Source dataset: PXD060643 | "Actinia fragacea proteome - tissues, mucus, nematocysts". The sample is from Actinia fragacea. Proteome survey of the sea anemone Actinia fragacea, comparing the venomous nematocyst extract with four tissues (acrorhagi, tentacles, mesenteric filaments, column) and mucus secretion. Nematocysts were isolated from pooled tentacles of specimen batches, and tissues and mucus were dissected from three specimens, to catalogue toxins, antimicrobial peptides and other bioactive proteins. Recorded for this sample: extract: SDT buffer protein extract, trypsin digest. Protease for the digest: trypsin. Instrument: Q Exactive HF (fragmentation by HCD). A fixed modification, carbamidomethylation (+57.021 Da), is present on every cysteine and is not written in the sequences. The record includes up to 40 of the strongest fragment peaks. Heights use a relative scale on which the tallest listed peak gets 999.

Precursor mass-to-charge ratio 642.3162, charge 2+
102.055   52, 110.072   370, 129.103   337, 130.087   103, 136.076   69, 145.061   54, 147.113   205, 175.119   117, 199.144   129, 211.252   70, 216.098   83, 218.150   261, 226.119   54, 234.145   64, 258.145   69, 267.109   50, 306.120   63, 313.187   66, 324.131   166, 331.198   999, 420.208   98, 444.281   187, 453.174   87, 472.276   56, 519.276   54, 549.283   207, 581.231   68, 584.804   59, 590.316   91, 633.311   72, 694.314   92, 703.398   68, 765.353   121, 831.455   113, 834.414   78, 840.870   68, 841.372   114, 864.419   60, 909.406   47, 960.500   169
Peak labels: 102.055 (E immonium), 110.072 (H immonium), 129.103 (y1-18), 130.087 (y1-17), 147.113 (y1), 218.150 (y2), 258.145 (AVS internal), 267.109 (HE internal), 306.120 (b3-18), 313.187 (QLA internal), 324.131 (b3), 420.208 (y4), 453.174 (b4), 519.276 (y5), 549.283 (y10^2), 581.231 (b5), 584.804 (y11^2), 590.316 (y6), 633.311 (precursor-18^2), 694.314 (b6), 703.398 (y7), 765.353 (b7), 831.455 (y8), 864.419 (b8), 960.500 (y9)
Sequences that fit:
- DAHEQLAVSDAK, probability 0.99
Modified residues: none
Matched intensity: 59%
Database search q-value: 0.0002
Protein match: Nucleolar protein 58 (LOC116295942, A0A6P8HWL4)
Residues: 83-94
Residues whose order the peaks leave open: S9-D10